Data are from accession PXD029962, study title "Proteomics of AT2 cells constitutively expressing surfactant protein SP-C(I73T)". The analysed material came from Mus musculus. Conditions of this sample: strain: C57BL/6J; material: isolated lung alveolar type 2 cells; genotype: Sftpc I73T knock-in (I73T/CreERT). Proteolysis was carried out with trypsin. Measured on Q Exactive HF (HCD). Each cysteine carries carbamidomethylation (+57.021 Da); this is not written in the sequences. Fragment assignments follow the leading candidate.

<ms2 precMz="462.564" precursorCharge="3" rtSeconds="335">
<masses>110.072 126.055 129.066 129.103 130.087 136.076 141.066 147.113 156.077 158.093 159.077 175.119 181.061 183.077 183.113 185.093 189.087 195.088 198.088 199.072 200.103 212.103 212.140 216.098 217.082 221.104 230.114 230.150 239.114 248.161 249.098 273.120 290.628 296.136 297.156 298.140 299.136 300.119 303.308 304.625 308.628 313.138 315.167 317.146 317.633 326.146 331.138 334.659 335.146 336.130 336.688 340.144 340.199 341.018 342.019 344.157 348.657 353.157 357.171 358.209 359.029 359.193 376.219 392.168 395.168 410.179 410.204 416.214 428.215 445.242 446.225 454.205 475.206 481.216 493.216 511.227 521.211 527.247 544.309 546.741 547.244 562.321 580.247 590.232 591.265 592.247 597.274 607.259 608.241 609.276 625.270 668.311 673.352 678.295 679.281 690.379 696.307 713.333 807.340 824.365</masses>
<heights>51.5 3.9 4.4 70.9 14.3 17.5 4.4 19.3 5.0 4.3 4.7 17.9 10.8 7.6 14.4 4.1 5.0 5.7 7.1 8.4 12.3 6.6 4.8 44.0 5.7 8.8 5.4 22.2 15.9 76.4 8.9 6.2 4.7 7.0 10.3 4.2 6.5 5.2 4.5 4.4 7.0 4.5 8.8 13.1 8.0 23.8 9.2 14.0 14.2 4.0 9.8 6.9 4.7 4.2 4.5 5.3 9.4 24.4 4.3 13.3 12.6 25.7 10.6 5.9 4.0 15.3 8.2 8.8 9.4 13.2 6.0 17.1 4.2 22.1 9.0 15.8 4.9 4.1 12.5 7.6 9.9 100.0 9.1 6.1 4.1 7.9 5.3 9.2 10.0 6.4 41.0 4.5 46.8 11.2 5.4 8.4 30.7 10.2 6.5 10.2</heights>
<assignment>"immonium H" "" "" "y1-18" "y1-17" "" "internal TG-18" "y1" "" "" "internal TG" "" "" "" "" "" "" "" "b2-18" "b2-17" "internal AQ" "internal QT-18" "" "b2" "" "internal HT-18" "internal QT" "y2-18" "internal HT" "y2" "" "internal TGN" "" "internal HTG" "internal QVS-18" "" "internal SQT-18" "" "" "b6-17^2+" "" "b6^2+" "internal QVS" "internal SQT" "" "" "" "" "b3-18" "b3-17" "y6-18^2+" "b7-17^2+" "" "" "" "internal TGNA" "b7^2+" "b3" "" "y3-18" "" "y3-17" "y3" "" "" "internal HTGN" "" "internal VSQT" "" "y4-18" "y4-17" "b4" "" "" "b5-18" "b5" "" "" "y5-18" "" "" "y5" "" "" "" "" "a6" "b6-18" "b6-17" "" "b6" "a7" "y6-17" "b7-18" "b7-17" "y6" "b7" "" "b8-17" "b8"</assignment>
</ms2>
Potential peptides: {"SQHTGNAQVSQTK": "99%"}
Chemical formula: C55H92N20O22 | Theoretical neutral mass: 1384.6695 Da | Matched intensity: 73% | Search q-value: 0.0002 | Source protein: ATP-dependent RNA helicase DDX1 (Ddx1, Q91VR5) | Neutral mass: 1384.670 Da | Order not fixed by the main ion series: S1-Q2, V9-S10